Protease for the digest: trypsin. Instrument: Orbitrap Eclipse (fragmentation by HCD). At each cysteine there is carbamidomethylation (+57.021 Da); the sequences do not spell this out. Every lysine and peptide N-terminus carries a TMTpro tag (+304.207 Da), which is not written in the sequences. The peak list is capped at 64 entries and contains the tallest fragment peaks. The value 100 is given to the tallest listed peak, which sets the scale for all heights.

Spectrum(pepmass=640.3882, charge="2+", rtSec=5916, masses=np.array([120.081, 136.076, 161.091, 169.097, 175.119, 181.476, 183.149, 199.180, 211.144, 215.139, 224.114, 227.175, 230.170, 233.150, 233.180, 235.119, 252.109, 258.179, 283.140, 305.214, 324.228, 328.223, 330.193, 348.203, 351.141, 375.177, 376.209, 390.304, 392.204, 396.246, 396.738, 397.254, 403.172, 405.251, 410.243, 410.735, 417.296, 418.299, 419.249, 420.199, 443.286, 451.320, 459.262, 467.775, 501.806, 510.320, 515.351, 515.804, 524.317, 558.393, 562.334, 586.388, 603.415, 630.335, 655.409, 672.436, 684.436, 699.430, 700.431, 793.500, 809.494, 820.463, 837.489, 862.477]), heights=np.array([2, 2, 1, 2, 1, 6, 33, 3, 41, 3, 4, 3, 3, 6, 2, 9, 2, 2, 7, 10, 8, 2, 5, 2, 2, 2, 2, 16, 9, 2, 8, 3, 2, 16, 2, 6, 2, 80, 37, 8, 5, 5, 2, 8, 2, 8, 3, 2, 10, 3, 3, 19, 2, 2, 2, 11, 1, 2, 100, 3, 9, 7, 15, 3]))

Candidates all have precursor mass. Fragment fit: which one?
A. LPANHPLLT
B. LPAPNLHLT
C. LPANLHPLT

A fits best.

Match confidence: high
Fragment matches:
m/z 233.150: y2+
m/z 443.286: y4+
m/z 862.477: y8+
m/z 418.299: b1+
m/z 515.351: b2+
m/z 586.388: b3+
m/z 700.431: b4+
m/z 837.489: b5+
m/z 419.249: b5++
m/z 467.775: b6++
m/z 524.317: b7++
m/z 215.139: y2-H2O+
m/z 328.223: y3-H2O+
m/z 562.334: y5-H2O+
m/z 820.463: b5-NH3+
m/z 410.243: b5-H2O++
m/z 410.735: b5-NH3++
m/z 459.262: b6-NH3++
m/z 515.804: b7-NH3++
m/z 390.304: a1+
m/z 558.393: a3+
m/z 672.436: a4+
m/z 809.494: a5+
m/z 169.097: internal PA
m/z 183.149: internal PL-CO
m/z 199.180: internal LL-CO
m/z 211.144: internal PL
m/z 224.114: internal NH-CO
m/z 227.175: internal LL
m/z 235.119: internal HP
m/z 252.109: internal NH
m/z 283.140: internal PAN
m/z 324.228: internal PLL
m/z 348.203: internal HPL
m/z 420.199: internal PANH
m/z 630.335: internal PANHPL
m/z 305.214: whole tag